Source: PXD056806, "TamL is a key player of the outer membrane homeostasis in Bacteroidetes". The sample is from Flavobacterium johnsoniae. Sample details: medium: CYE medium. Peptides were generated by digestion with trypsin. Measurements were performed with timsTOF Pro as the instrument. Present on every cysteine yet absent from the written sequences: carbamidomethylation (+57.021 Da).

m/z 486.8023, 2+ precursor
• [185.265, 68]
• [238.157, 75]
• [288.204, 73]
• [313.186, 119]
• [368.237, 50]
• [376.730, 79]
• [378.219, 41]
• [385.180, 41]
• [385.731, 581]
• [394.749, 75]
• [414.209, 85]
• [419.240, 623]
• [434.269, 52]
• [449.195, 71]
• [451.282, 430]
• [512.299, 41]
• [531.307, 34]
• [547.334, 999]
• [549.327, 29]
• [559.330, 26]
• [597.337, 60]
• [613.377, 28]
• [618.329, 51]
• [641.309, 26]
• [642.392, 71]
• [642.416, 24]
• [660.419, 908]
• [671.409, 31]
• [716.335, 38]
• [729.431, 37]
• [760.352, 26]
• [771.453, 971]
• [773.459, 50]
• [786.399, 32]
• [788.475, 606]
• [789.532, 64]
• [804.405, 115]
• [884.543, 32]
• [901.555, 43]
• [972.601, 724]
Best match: ALQIKPFR
Probability correct: 99%
Formula: C46H77N13O10 | Monoisotopic mass: 971.5916 Da | Intensity explained: 73% | Bond coverage: 5 of 7 | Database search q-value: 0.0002 | Protein's organism: Flavobacterium johnsoniae | Measured neutral mass: 971.590 Da
Ions assigned: y3+ (419.24); y4+ (547.33); y5+ (660.42); y6+ (788.48); y6++ (394.75); y7+ (901.56); y7++ (451.28); b3+ (313.19); y6-NH3+ (771.45); y7-NH3+ (884.54); prec+ (972.60)